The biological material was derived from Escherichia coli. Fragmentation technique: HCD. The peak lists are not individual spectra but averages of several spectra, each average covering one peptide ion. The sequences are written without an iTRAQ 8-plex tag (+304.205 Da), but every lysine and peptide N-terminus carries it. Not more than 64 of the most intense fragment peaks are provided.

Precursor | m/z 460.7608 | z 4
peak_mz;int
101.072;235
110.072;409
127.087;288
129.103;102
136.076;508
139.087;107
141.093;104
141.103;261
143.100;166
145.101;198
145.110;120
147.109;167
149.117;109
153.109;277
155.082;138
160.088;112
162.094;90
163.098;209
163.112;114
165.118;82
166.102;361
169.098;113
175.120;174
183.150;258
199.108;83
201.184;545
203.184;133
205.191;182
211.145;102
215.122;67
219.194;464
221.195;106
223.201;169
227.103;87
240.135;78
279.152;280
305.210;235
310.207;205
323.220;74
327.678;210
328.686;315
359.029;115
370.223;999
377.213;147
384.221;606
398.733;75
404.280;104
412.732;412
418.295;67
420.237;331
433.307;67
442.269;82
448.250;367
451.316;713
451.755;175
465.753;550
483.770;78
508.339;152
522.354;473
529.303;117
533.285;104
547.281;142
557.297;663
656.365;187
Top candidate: DHPIYYAGPAK
Reliability: 0.99
Modified residues: only the fixed ones; Calculated mass: 1839.0140 Da; Intensity explained: 37%; Bond coverage: 9 of 10; Order not fixed by the main ion series: A7-G8
Peaks accounted for:
| m/z | ion |
|---|---|
| 451.316 | y1 |
| 557.297 | b2 |
| 384.221 | b4++ |
| 465.753 | b5++ |
| 136.076 | imm Y |
| 522.354 | y2 |
| 110.072 | imm H |
| 420.237 | b1 |
| 279.152 | b2++ |
| 305.210 | whole tag |
| 327.678 | b3++ |
| 310.207 | y3++ |
| 547.281 | b6++ |
| 529.303 | a2 |
| 433.307 | y1-H2O |